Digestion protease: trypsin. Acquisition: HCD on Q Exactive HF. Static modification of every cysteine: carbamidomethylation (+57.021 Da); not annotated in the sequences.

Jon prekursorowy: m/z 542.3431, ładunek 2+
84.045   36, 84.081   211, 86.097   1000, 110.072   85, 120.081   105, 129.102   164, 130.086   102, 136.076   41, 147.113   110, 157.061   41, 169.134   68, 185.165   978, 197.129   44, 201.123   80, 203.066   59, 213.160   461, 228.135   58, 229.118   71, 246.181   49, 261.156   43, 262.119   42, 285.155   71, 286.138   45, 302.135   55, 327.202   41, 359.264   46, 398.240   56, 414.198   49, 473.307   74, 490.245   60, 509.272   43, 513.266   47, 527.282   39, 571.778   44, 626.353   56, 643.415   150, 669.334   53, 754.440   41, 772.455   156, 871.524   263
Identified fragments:
147.113	y(1) +K
246.181	y(2) +V
359.264	y(3) +L
473.307	y(4) +N
643.415	y(6) +GI
772.455	y(7) +E
871.524	y(8) +V
213.160	b(2) +VI
129.102	y(1)-H2O
130.086	y(1)-NH3
754.440	y(7)-H2O
185.165	a(2)
201.123	internal VE-CO
228.135	internal IN
229.118	internal VE
285.155	internal GIN
286.138	internal VEG
327.202	internal NLV
398.240	internal GINL
414.198	internal EGIN
84.045	immonium E-H2O
84.081	immonium K-NH3
86.097	immonium L/I
ID: VIVEGINLVK
Conf.: almost certain
Mods: none
Chemical formula: C50H90N12O14
Calculated monoisotopic mass: 1082.6699 Da
Mass error: +1.6 ppm
Bonds covered: 7 of 9
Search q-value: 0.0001
Observed mass: 1082.672 Da